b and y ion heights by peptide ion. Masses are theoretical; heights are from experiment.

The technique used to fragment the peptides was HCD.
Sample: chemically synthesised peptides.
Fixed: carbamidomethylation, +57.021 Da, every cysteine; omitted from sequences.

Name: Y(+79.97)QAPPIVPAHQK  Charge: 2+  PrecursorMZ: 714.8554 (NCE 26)
#1 [147.113:2] "y1"
#2 [275.171:2] "y2"
#3 [372.096:32] "b2"
#4 [412.230:3] "y3"
#5 [443.133:19] "b3"
#6 [445.266:4] "y8++"
#7 [493.793:100] "y9++"
#8 [529.311:13] "y10++"
#9 [540.185:1] "b4"
#10 [580.320:41] "y5"
#11 [679.389:14] "y6"
#12 [750.322:5] "b6"
#13 [792.473:2] "y7"
#14 [849.391:17] "b7"
#15 [889.525:15] "y8"
#16 [986.578:59] "y9"
#17 [1057.615:15] "y10"
#18 [1154.539:2] "b10"

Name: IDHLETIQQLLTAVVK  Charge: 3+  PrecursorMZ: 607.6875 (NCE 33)
#1 [147.113:21] "y1"
#2 [173.128:2] "y3++"
#3 [229.118:4] "b2"
#4 [246.181:23] "y2"
#5 [345.250:11] "y3"
#6 [355.179:5] "b6++"
#7 [366.177:20] "b3"
#8 [372.255:2] "y7++"
#9 [411.721:9] "b7++"
#10 [416.287:17] "y4"
#11 [475.751:15] "b8++"
#12 [479.261:15] "b4"
#13 [517.334:59] "y5"
#14 [539.780:14] "b9++"
#15 [596.322:4] "b10++"
#16 [608.304:52] "b5"
#17 [630.419:100] "y6"
#18 [709.352:86] "b6"
#19 [743.503:59] "y7"
#20 [822.436:31] "b7"
#21 [871.561:41] "y8"
#22 [950.494:21] "b8"
#23 [999.620:13] "y9"
#24 [1078.553:21] "b9"
#25 [1191.637:3] "b10"

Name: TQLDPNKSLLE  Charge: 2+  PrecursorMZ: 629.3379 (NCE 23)
#1 [148.060:24] "y1"
#2 [230.114:100] "b2"
#3 [261.145:55] "y2"
#4 [343.198:20] "b3"
#5 [374.229:2] "y3"
#6 [442.727:4] "b8++"
#7 [458.225:35] "b4"
#8 [461.261:2] "y4"
#9 [499.269:21] "b9++"
#10 [555.811:27] "b10++"
#11 [578.814:3] "y10++"
#12 [703.398:2] "y6"
#13 [797.415:5] "b7"
#14 [800.451:58] "y7"
#15 [884.447:13] "b8"
#16 [915.478:40] "y8"
#17 [997.531:89] "b9"
#18 [1028.562:79] "y9"
#19 [1110.615:28] "b10"

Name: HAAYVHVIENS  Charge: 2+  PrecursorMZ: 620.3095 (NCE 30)
#1 [106.050:4] "y1"
#2 [209.103:46] "b2"
#3 [220.093:12] "y2"
#4 [280.140:5] "b3"
#5 [340.169:100] "b6++"
#6 [349.135:7] "y3"
#7 [389.703:91] "b7++"
#8 [443.204:5] "b4"
#9 [446.245:31] "b8++"
#10 [510.767:44] "b9++"
#11 [542.272:20] "b5"
#12 [567.788:24] "b10++"
#13 [679.331:27] "b6"
#14 [698.347:5] "y6"
#15 [778.399:24] "b7"
#16 [797.415:3] "y7"
#17 [891.484:12] "b8"
#18 [1020.526:4] "b9"
#19 [1031.516:9] "y9"
#20 [1102.553:4] "y10"

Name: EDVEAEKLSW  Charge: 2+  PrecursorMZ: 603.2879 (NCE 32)
#1 [205.097:54] "y1"
#2 [245.077:100] "b2"
#3 [292.129:44] "y2"
#4 [344.145:20] "b3"
#5 [405.213:4] "y3"
#6 [473.188:5] "b4"
#7 [481.253:1] "y8++"
#8 [533.308:31] "y4"
#9 [544.225:6] "b5"
#10 [662.351:27] "y5"
#11 [673.268:5] "b6"
#12 [733.388:58] "y6"
#13 [801.362:1] "b7"
#14 [862.430:35] "y7"
#15 [914.447:6] "b8"
#16 [961.499:25] "y8"
#17 [1001.479:7] "b9"
#18 [1076.526:2] "y9"

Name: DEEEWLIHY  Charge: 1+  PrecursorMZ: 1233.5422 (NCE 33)
#1 [245.077:20] "b2"
#2 [319.140:100] "y2"
#3 [374.119:27] "b3"
#4 [432.224:17] "y3"
#5 [503.162:65] "b4"
#6 [545.308:7] "y4"
#7 [689.241:45] "b5"
#8 [731.388:6] "y5"
#9 [802.325:34] "b6"
#10 [915.409:5] "b7"
#11 [1052.468:5] "b8"

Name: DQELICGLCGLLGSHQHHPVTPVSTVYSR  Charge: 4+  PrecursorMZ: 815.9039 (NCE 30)
#1 [175.119:2] "y1"
#2 [244.093:80] "b2"
#3 [373.135:77] "b3"
#4 [454.745:5] "y8++"
#5 [486.219:38] "b4"
#6 [505.269:4] "y9++"
#7 [599.304:7] "b5"
#8 [603.330:10] "y11++"
#9 [625.330:2] "y5"
#10 [671.859:7] "y12++"
#11 [712.362:9] "y6"
#12 [724.715:2] "y20+++"
#13 [740.389:5] "y13++"
#14 [778.059:16] "y21+++"
#15 [804.418:3] "y14++"
#16 [815.753:8] "y22+++"
#17 [827.390:5] "b15++"
#18 [834.761:27] "y23+++"
#19 [872.948:9] "y15++"
#20 [888.104:100] "y24+++"
#21 [908.484:30] "y8"
#22 [916.464:7] "y16++"
#23 [925.799:51] "y25+++"
#24 [944.974:53] "y17++"
#25 [963.493:24] "y26+++"
#26 [1000.488:8] "b27+++"
#27 [1001.516:45] "y18++"
#28 [1006.508:35] "y27+++"
#29 [1009.531:21] "y9"
#30 [1058.058:7] "y19++"
#31 [1086.569:37] "y20++"
#32 [1108.600:3] "y10"
#33 [1166.584:36] "y21++"
#34 [1205.652:64] "y11"
#35 [1223.126:4] "y22++"
#36 [1251.637:16] "y23++"
#37 [1331.652:13] "y24++"
#38 [1342.711:2] "y12"

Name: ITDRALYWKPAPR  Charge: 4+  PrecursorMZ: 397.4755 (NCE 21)
#1 [215.139:2] "b2"
#2 [220.634:5] "y4++"
#3 [272.172:1] "y2"
#4 [419.912:2] "y10+++"
#5 [440.262:25] "y4"
#6 [458.254:14] "y11+++"
#7 [459.253:4] "y7++"
#8 [486.267:2] "b4"
#9 [491.937:100] "y12+++"
#10 [557.304:2] "b5"
#11 [568.357:1] "y5"
#12 [833.452:2] "b7"

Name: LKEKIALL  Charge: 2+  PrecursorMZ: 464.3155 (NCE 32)
#1 [132.102:69] "y1"
#2 [242.186:27] "b2"
#3 [245.186:43] "y2"
#4 [306.708:3] "b5++"
#5 [316.223:5] "y3"
#6 [342.226:19] "b6++"
#7 [371.229:60] "b3"
#8 [398.768:15] "b7++"
#9 [407.773:75] "y7++"
#10 [429.307:6] "y4"
#11 [499.324:22] "b4"
#12 [557.402:21] "y5"
#13 [612.408:18] "b5"
#14 [683.445:93] "b6"
#15 [686.445:100] "y6"
#16 [796.529:37] "b7"
#17 [814.540:46] "y7"

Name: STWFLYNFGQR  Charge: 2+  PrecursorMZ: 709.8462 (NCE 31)
#1 [175.119:8] "y1"
#2 [189.087:6] "b2"
#3 [303.178:3] "y2"
#4 [360.199:15] "y3"
#5 [375.166:18] "b3"
#6 [507.267:14] "y4"
#7 [522.235:8] "b4"
#8 [615.806:2] "y9++"
#9 [621.310:37] "y5"
#10 [784.374:100] "y6"
#11 [897.458:97] "y7"
#12 [1044.526:83] "y8"
#13 [1230.605:15] "y9"

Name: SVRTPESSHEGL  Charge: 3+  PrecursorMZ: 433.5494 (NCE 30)
#1 [132.102:19] "y1"
#2 [172.108:4] "b3++"
#3 [187.108:29] "b2"
#4 [189.123:9] "y2"
#5 [222.632:18] "b4++"
#6 [271.158:47] "b5++"
#7 [318.166:4] "y3"
#8 [335.680:14] "b6++"
#9 [343.209:22] "b3"
#10 [428.196:6] "y8++"
#11 [444.257:100] "b4"
#12 [455.225:30] "y4"
#13 [542.257:26] "y5"
#14 [555.762:14] "b10++"
#15 [556.770:99] "y10++"
#16 [584.273:21] "b11++"
#17 [606.304:23] "y11++"
#18 [629.289:86] "y6"
#19 [670.352:14] "b6"
#20 [758.332:14] "y7"
#21 [844.416:8] "b8"
#22 [855.384:7] "y8"

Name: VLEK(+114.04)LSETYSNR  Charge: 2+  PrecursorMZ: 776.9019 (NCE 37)
#1 [175.119:9] "y1"
#2 [213.160:18] "b2"
#3 [289.162:4] "y2"
#4 [342.202:2] "b3"
#5 [376.194:10] "y3"
#6 [539.257:12] "y4"
#7 [584.340:3] "b4"
#8 [606.304:2] "y9++"
#9 [640.305:29] "y5"
#10 [697.424:1] "b5"
#11 [769.348:20] "y6"
#12 [856.380:100] "y7"
#13 [969.464:76] "y8"
#14 [1211.601:19] "y9"
#15 [1340.644:19] "y10"
#16 [1453.728:2] "y11"

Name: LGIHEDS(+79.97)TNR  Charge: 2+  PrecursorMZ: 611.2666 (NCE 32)
#1 [171.113:7] "b2"
#2 [175.119:19] "y1"
#3 [284.197:2] "b3"
#4 [289.162:5] "y2"
#5 [390.210:19] "y3"
#6 [421.256:30] "b4"
#7 [469.672:100] "y7++"
#8 [526.214:18] "y8++"
#9 [550.298:18] "b5"
#10 [554.725:23] "y9++"
#11 [557.208:9] "y4"
#12 [665.325:11] "b6"
#13 [672.235:9] "y5"
#14 [801.277:13] "y6"
#15 [938.336:17] "y7"
#16 [1108.442:3] "y9"